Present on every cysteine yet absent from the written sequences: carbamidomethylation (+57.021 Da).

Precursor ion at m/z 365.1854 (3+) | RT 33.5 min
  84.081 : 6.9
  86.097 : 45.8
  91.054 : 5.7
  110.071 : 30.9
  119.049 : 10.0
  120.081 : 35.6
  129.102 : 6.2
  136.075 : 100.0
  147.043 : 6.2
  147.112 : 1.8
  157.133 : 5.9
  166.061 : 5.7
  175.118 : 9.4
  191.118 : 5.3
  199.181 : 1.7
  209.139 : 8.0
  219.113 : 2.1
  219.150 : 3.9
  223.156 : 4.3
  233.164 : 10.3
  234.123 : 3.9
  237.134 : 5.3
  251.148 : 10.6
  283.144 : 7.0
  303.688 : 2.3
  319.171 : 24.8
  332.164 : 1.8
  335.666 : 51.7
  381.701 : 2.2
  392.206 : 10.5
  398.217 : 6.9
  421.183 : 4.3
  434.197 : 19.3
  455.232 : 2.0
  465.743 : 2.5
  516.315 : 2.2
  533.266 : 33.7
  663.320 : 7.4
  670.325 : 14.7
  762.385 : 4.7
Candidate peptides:
#1 YFLHVDGSR: near certain
Modifications: none | Elemental formula: C50H72N14O14 | Cleavages seen: 7 of 8 | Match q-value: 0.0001 | Measured neutral mass: 1092.534 Da
Peak assignments: 175.118: y1, 319.171: y3, 434.197: y4, 533.266: y5, 670.325: y6, 335.666: y6^2, 392.206: y7^2, 465.743: y8^2, 283.144: a2, 209.139: int HV-CO, 223.156: int LH-CO, 237.134: int HV, 251.148: int LH, 398.217: int FLH, 86.097: imm L/I, 110.071: imm H, 120.081: imm F, 136.075: imm Y

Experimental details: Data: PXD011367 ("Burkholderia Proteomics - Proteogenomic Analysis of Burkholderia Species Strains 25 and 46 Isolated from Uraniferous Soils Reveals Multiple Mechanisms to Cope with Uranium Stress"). Sample origin: Burkholderia sp. H5.7(2011). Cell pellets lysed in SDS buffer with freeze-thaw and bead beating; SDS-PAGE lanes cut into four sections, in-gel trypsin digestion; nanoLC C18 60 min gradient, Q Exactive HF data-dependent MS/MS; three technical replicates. Sample conditions: strain: SRS-46; genome: SAMN08567954; material: cells; treatment: uranyl nitrate; dose: 1000 µM uranium; time: 1 day; medium: 4 M medium with 0.04% yeast extract. The digesting enzyme was trypsin.